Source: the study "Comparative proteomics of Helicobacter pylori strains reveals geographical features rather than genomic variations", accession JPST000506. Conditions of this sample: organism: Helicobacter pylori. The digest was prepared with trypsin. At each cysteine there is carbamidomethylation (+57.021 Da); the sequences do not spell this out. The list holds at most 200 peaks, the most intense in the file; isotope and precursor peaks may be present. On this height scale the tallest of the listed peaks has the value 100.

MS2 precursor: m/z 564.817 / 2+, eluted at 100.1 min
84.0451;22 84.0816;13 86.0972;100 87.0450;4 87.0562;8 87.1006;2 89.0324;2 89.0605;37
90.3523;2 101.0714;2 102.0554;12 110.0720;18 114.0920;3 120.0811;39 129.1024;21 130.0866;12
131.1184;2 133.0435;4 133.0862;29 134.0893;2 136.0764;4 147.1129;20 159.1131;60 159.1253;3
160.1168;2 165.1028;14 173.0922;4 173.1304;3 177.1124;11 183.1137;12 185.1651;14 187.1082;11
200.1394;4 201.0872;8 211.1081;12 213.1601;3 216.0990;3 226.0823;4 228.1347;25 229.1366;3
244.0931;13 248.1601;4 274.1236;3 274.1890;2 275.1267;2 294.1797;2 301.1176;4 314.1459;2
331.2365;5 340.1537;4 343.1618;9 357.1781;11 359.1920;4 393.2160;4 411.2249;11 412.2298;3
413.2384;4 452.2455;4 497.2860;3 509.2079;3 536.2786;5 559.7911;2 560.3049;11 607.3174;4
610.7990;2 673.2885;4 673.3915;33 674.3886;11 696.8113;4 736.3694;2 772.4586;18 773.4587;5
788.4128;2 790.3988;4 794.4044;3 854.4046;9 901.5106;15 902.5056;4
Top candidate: INEVLNDALK [99%]
Mods: none
Elemental formula: C49H85N13O17
Order not fixed by the main ion series: I1-N2, N6-D7, A8-L9
Assigned peaks: imm E-H2O 84.0451; imm K-NH3 84.0816; imm L/I 86.0972; imm N 87.0562; imm L/I iso1 87.1006; imm E 102.0554; y1-H2O 129.1024; y1-NH3 130.0866; y1 147.1129; a2 200.1394; b2-NH3 211.1081; b2 228.1347; b2 iso1 229.1366; int NDA 301.1176; y3 331.2365; b3-NH3 340.1537; int NEV 343.1618; b3 357.1781; y5 560.3049; y6 673.3915; y6 iso1 674.3886; y7 772.4586; y7 iso1 773.4587; y8 901.5106